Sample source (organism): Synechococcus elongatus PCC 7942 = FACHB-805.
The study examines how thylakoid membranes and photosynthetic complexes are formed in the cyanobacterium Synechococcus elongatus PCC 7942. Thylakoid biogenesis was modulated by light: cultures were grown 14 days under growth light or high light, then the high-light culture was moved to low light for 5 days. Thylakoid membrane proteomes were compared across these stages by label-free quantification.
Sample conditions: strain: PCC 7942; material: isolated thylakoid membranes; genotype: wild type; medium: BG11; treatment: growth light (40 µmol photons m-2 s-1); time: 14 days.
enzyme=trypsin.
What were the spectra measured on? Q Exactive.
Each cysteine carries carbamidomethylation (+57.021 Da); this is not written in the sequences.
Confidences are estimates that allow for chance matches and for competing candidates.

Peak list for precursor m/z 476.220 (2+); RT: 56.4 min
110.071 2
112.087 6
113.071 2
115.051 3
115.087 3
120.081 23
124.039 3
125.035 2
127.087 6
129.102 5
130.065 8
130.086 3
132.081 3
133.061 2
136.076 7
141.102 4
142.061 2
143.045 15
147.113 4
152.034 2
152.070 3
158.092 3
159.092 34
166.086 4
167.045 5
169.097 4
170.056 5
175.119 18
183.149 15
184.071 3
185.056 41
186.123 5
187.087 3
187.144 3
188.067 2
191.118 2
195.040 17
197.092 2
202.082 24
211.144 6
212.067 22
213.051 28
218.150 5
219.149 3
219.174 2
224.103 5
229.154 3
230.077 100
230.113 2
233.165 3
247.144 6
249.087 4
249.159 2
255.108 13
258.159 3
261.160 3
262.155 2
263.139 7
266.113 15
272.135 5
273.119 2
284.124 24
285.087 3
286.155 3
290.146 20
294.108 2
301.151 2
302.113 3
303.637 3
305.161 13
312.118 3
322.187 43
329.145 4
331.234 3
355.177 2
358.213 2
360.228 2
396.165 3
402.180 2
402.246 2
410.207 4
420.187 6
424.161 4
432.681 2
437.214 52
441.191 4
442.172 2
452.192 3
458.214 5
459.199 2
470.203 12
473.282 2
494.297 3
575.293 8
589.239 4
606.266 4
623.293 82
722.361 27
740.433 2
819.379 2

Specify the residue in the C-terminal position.
F, that is, phenylalanine.

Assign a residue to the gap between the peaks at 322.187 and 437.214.
The residue matching the gap of 115.027 is aspartate (D), residue mass 115.027.

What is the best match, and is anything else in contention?
DNVWDRF (near certain)

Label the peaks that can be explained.
112.087 → R-NH3 immonium
120.081 → F immonium
159.092 → W immonium
166.086 → y1
202.082 → a2
212.067 → b2-H2O
213.051 → b2-NH3
230.077 → b2
258.159 → internal VW-CO
272.135 → internal DR
286.155 → internal VW
301.151 → a3
302.113 → internal WD
303.637 → y4-NH3++
305.161 → y2-NH3
312.118 → b3-NH3
322.187 → y2
329.145 → b3
420.187 → y3-NH3
437.214 → y3
458.214 → internal WDR
606.266 → y4-NH3
623.293 → y4
722.361 → y5
819.379 → y6-NH3

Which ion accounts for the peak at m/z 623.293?
Assignment for m/z 623.293: y4, i.e. the last 4 residues (WDRF), charge 1+.